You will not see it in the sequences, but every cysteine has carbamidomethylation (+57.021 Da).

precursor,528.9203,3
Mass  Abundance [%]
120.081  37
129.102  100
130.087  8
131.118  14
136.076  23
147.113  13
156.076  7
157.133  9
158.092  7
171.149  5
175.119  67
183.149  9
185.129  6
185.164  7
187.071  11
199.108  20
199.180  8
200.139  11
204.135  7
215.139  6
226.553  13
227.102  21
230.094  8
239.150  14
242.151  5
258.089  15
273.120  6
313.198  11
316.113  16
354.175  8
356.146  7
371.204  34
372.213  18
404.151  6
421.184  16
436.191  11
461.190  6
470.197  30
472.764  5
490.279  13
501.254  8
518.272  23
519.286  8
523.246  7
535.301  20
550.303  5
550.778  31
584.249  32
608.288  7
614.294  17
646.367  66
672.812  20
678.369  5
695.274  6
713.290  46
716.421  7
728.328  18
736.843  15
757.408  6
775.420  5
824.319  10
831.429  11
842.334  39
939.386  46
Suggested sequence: VRDFKPEEYMDR (high)
Molecular formula: C69H105N19O22S | Calculated monoisotopic mass: 1583.7402 Da | Matched intensity: 56% | Bond coverage: 8 of 11 | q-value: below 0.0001 | Source protein: 3-oxoacyl-[acyl-carrier-protein] synthase 2 (Ferpe_0891, H9UBW0) | Position in protein: 53-64 | Organism: Fervidobacterium pennivorans | Observed mass: 1583.739 Da | Peptide ends: one end was not made by the enzyme | Order taken from the database: V1-D3, M10-D11
Fragment matches:
b2-NH3^2+	120.081
imm Y	136.076
y1-NH3	158.092
y1	175.119
internal-PE-CO	199.108
internal-PE	227.102
b2-NH3	239.150
y2-NH3	273.120
b3-NH3	354.175
internal-PEE	356.146
b3	371.204
b6^2+	372.213
y3	421.184
y7-H2O^2+	461.190
y7^2+	470.197
a4	490.279
b8^2+	501.254
b4	518.272
parent-NH3^3+	523.246
y4	584.249
b5	646.367
y5-H2O	695.274
y5	713.290
y6-H2O	824.319
y6	842.334
y7	939.386

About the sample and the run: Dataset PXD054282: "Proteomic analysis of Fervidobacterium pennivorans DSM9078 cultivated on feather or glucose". Source species: Fervidobacterium pennivorans DSM 9078. Sample conditions: strain: DSM 9078; genome: CP003260. Protein cleavage by trypsin. The spectra were recorded on Orbitrap Exploris 480.